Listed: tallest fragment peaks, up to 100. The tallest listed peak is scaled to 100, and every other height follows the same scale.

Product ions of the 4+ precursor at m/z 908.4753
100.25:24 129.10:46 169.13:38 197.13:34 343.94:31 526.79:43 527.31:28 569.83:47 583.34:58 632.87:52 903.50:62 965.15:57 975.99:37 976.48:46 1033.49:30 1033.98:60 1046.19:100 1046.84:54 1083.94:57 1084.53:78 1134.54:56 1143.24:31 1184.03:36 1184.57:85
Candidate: KVITDHSTIGIVVTTDGSITDIPREAYLDSEER
Assignment confidence: tentative, 60%
Measured neutral mass: 3629.872 Da
Peaks accounted for:
mz,ion
583.34,b_11++
1134.54,y_20++
632.87,b_12++
526.79,b_10++
975.99,y_17++
1033.49,y_18++

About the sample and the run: The origin of the sample is Acididesulfobacillus acetoxydans. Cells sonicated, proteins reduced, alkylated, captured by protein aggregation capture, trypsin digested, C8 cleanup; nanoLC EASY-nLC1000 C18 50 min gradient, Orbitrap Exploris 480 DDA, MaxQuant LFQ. Experimental condition: strain: DSM 29876; material: cells; medium: anoxic basal medium with glycerol and yeast extract; time: mid-exponential phase; treatment: sulfate as electron acceptor (20 mM sulfate). Enzyme used for proteolysis: trypsin. Instrument: Orbitrap Exploris 480 (fragmentation by HCD).